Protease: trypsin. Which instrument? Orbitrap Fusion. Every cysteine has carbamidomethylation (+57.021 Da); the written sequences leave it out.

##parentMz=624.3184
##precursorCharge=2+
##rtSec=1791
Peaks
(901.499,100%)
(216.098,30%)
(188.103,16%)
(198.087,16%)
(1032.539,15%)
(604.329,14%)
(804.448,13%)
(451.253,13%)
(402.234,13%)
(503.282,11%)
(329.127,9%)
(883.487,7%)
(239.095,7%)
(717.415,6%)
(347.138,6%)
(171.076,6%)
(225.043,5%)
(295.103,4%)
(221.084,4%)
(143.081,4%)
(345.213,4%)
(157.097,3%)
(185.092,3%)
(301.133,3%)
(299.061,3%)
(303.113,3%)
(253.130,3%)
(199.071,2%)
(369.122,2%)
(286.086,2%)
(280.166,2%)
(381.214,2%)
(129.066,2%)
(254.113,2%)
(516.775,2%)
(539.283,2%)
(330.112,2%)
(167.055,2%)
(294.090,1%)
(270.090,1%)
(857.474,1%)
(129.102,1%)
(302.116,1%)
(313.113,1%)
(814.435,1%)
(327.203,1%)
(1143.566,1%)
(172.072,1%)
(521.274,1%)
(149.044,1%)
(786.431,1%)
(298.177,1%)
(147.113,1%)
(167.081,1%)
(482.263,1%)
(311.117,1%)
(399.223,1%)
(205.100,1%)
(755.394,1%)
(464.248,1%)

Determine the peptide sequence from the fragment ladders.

Taking the precursor at m/z 624.3184 with its charge of 2+, we get a neutral mass of 1246.622 Da.

y-ion series, C-terminus onward, starting at 19.018 (water plus a proton):
y1 147.113: +128.095 = K
y3 345.213: +198.100 = maybe P + T; order not shown
y4 402.234: +57.021 = G
y5 503.282: +101.048 = T
y6 604.329: +101.047 = T
y7 717.415: +113.086 = L/I
y8 804.448: +87.033 = S
y9 901.499: +97.051 = P
y10 1032.539: +131.040 = M
End of the y ladder to MH+: 215.09 = maybe N + T, or Q + S; order not shown

Reading from the N-terminal end, the b series starts at a proton (1.007):
b2 216.098: +215.091 = maybe N + T, or Q + S; order not shown
b3 347.138: +131.040 = M

These singly charged ions give only part of the sequence: [gap 215.091]MPSLTTG[gap 198.100]K. Each L may be isoleucine.

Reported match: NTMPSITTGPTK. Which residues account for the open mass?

NT weighs 215.091, for the gap of 215.091.
PT weighs 198.100, for the gap of 198.100.
Peptide mass: 1246.623 Da (calculated).

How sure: 99%
Peak assignments:
m/z 147.113: y1
m/z 345.213: y3
m/z 402.234: y4
m/z 503.282: y5
m/z 604.329: y6
m/z 717.415: y7
m/z 804.448: y8
m/z 901.499: y9
m/z 451.253: y9^2
m/z 1032.539: y10
m/z 516.775: y10^2
m/z 216.098: b2
m/z 347.138: b3
m/z 129.102: y1-H2O
m/z 327.203: y3-H2O
m/z 786.431: y8-H2O
m/z 883.487: y9-H2O
m/z 198.087: b2-H2O
m/z 199.071: b2-NH3
m/z 329.127: b3-H2O
m/z 330.112: b3-NH3
m/z 188.103: a2
m/z 157.097: int. PS-CO
m/z 167.081: int. PS-H2O
m/z 185.092: int. PS
m/z 280.166: int. PSI-H2O
m/z 298.177: int. PSI
m/z 399.223: int. PSIT